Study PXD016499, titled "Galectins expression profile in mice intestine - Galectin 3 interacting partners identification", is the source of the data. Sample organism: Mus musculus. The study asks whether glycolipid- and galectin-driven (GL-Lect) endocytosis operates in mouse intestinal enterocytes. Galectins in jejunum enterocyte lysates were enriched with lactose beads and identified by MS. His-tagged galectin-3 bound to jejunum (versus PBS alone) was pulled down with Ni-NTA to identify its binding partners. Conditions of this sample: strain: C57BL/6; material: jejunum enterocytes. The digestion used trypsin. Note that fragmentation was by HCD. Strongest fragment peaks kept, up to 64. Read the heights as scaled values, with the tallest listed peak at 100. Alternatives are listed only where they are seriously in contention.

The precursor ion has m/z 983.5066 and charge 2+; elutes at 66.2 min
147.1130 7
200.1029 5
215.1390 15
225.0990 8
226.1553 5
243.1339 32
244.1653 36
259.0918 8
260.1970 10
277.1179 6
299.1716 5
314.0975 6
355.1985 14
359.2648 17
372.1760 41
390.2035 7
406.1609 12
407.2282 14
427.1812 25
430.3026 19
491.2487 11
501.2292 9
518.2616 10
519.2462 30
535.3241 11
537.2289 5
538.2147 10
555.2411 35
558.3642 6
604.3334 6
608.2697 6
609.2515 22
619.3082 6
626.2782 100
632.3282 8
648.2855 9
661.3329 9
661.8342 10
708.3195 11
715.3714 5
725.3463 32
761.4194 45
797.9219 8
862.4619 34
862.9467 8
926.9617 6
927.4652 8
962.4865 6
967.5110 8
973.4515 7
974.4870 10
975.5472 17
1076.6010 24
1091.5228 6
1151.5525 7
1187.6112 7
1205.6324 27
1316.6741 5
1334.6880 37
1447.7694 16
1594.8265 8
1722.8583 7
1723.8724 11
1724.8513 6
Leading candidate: IEEFLEETLTPEKYPK
P(correct): 99%
Modified residues: none | Chemical formula: C91H140N18O30 | Error: +0.2 ppm | Bonds covered: 14 of 15 | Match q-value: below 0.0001 | Order taken from the database: P11-E12
Fragment assignments: 147.1130 y1, 215.1390 a2, 226.1553 y2-H2O, 243.1339 b2, 244.1653 y2, 259.0918 internal EE, 277.1179 internal EF, 355.1985 internal PEK, 372.1760 b3, 390.2035 y3-NH3, 406.1609 internal EEF, 407.2282 y3, 491.2487 a4, 501.2292 b4-H2O, 518.2616 internal PEKY, 519.2462 b4, 535.3241 y4, 604.3334 a5, 632.3282 b5, 715.3714 y12-H2O++, 761.4194 y6, 797.9219 y13++, 862.4619 y7, 926.9617 y15++, 927.4652 y15++ isotope, 973.4515 b8-H2O, 974.4870 precursor-H2O++, 975.5472 y8, 1076.6010 y9, 1205.6324 y10, 1316.6741 y11-H2O, 1334.6880 y11, 1447.7694 y12, 1594.8265 y13, 1722.8583 b14, 1723.8724 y14